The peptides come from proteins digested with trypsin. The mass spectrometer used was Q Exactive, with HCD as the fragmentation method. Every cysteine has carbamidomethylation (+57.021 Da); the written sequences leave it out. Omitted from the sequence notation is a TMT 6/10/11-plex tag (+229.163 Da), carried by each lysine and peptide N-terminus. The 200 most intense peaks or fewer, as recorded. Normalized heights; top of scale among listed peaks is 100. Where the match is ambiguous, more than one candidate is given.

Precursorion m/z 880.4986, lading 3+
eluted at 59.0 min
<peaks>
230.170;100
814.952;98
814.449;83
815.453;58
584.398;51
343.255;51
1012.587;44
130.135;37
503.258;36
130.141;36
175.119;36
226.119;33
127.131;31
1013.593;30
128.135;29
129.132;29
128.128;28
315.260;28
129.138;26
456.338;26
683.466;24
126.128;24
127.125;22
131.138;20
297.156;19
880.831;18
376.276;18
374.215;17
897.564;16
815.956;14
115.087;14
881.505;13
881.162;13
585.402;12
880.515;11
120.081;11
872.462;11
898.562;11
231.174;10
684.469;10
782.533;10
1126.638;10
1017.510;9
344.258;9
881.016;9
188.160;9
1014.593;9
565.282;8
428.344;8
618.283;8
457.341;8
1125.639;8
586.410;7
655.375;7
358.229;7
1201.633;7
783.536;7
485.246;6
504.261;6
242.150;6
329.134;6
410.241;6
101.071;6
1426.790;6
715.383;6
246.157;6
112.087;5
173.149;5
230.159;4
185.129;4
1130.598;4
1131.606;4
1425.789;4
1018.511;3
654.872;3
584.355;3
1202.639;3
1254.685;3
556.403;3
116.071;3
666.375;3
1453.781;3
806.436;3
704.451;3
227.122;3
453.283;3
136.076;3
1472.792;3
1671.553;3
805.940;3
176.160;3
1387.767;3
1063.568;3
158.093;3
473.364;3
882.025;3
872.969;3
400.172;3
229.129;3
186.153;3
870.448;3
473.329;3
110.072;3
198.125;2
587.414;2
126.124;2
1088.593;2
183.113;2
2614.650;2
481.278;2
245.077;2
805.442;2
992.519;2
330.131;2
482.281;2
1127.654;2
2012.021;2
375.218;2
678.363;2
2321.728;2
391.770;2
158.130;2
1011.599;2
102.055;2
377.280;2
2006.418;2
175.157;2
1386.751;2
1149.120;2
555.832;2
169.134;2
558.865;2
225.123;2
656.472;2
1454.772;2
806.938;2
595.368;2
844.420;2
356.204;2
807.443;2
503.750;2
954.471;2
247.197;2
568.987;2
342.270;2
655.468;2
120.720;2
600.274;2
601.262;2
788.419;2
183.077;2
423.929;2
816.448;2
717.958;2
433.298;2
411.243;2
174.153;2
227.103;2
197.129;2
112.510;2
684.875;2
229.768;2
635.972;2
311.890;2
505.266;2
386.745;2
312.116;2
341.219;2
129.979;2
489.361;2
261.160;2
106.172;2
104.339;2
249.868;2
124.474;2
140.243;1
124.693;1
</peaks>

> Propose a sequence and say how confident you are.
LLQVVDDPQALAIFLRDEQAR - 0.99

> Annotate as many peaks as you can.
intact tag	230.170
y14^2 iso1	814.952
y14^2	814.449
y14^2 iso2	815.453
b3	584.398
b1	343.255
b7	1012.587
reporter	130.135
y4	503.258
reporter	130.141
y1	175.119
internal-PQ	226.119
reporter	127.131
b7 iso1	1013.593
reporter	128.135
reporter	129.132
reporter	128.128
a1	315.260
reporter	129.138
b2	456.338
b4	683.466
reporter	126.128
reporter	127.125
reporter	131.138
internal-PQA	297.156
y3	374.215
b6	897.564
y14^2 iso3	815.956
b3 iso1	585.402
Imm-F	120.081
b6 iso1	898.562
intact tag iso1	231.174
b4 iso1	684.469
b5	782.533
y8-NH3	1017.510
b1 iso1	344.258
b7 iso2	1014.593
a2	428.344
y5	618.283
b2 iso1	457.341
b3 iso2	586.410
y10-NH3	1201.633
b5 iso1	783.536
y4-H2O	485.246
y4 iso1	504.261
internal-LQ	242.150
internal-PQAL	410.241
Imm-Q	101.071
y2	246.157
Imm-R-NH3	112.087
internal-AL	185.129
y9-NH3	1130.598
y9-NH3 iso1	1131.606
y8-NH3 iso1	1018.511
y10-NH3 iso1	1202.639
a3	556.403
y11^2	666.375
y14-NH3^2 iso1	806.436
internal-PQ iso1	227.122
y14-NH3^2	805.940
y1-NH3	158.093
y2-NH3	229.129
y7-NH3	870.448
internal-PQ-CO	198.125
b3 iso3	587.414
reporter	126.124
internal-PQALA	481.278
internal-DE	245.077
y14-H2O^2	805.442
internal-VDD	330.131
y3 iso1	375.218
b16^2	1011.599
Imm-E	102.055
y20^2	1149.120
y14-NH3^2 iso2	806.938
y3-H2O	356.204
y14-NH3^2 iso3	807.443
a4	655.468
y5-H2O	600.274
y5-NH3	601.262
internal-PQAL iso1	411.243
y4 iso2	505.266
internal-LQV	341.219
internal-IF	261.160